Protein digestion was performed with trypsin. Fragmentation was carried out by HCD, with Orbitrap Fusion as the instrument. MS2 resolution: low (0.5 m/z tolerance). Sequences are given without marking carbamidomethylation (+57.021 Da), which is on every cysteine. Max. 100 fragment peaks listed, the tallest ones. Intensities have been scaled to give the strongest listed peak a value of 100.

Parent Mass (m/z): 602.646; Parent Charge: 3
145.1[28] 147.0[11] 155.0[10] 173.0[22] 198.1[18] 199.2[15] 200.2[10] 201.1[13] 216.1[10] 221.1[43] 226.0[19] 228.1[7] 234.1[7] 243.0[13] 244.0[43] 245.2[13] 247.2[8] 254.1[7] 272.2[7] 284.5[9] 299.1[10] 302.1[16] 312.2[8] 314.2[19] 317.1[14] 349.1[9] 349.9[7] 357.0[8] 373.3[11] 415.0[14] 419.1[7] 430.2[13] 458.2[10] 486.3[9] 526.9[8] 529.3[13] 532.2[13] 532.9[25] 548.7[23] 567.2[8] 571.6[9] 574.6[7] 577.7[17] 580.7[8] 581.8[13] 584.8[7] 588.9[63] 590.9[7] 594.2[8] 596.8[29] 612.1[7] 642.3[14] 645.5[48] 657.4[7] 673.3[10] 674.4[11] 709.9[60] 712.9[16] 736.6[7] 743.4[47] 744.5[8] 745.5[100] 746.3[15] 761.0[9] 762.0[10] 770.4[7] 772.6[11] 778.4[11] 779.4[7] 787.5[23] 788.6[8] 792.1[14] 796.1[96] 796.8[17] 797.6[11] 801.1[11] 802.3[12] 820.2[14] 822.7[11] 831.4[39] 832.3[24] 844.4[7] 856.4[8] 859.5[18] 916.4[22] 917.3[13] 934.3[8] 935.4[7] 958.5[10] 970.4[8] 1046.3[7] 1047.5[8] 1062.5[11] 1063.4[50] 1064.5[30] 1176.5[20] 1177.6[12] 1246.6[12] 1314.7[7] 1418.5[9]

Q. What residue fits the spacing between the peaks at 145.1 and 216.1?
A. The separation is 71.0, consistent with alanine (A) at residue mass 71.0.

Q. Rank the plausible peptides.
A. GSATAELIFENCRIPK
Confidence: secure

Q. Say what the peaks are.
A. y(1)+ (147.0), y(2)+ (244.0), y(5)+ (673.3), y(7)+ (916.4), y(8)+ (1063.4), y(8)++ (532.2), y(9)+ (1176.5), y(9)++ (588.9), y(10)++ (645.5), y(11)++ (709.9), y(12)++ (745.5), y(13)++ (796.1), y(14)++ (831.4), b(2)+ (145.1), b(3)+ (216.1), b(4)+ (317.1), b(8)+ (743.4), b(11)++ (567.2), y(6)-NH3+ (770.4), b(3)-H2O+ (198.1), b(4)-H2O+ (299.1), parent-H2O+++ (596.8), b(8)+ M+1 (744.5), y(7)+ M+1 (917.3), y(8)+ M+1 (1064.5), y(9)+ M+1 (1177.6)

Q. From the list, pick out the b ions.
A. b2, b3, b4, b8 and b11.

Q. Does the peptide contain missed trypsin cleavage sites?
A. Missed cleavage count: 1; located after R13.

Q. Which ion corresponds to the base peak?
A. Peak m/z 745.5 -> y(12)++: the last 12 residues (AELIFENCRIPK), charge 2+.